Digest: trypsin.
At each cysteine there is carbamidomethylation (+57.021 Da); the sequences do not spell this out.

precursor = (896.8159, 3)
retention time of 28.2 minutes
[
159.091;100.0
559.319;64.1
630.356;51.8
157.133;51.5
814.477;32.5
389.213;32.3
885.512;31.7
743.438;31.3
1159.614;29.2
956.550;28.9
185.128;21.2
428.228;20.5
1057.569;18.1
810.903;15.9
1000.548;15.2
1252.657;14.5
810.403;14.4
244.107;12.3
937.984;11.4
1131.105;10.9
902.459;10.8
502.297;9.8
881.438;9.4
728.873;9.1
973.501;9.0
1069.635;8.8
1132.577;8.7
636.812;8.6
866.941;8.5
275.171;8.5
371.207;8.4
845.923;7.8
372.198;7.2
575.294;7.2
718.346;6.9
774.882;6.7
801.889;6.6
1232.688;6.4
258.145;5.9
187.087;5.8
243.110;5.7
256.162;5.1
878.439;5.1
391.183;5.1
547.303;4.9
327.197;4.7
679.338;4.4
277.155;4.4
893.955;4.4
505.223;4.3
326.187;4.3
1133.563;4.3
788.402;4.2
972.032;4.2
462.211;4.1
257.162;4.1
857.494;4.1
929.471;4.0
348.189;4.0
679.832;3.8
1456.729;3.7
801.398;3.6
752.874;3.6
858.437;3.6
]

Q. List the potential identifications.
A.
* AIWGFNGTERPGAVYLAAALAGLNQK, 99%

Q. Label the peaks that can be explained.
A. 159.09 Imm-W, 559.32 y5, 630.36 y6, 157.13 a2, 814.48 y8, 389.21 y3, 885.51 y9, 743.44 y7, 1159.61 y23^2, 956.55 y10, 185.13 b2, 428.23 b4, 1057.57 y21^2, 810.90 b15^2 13C, 1000.55 y20^2, 1252.66 y24^2, 810.40 b15^2, 244.11 internal-WG, 937.98 b18^2, 1131.11 y22^2, 902.46 b17^2, 502.30 y4, 728.87 b14^2, 973.50 b19^2, 1069.64 y11, 866.94 b16^2, 275.17 y2, 371.21 b3, 575.29 b5, 801.89 b15-17^2, 1232.69 y12, 258.15 y2-17, 243.11 internal-NQ, 547.30 a5, 679.34 b13^2, 277.16 internal-YL, 893.96 b17-17^2, 972.03 y19^2, 257.16 y2-18, 929.47 b18-17^2, 348.19 internal-YLA, 1456.73 b14, 801.40 b15-18^2, 858.44 b16-17^2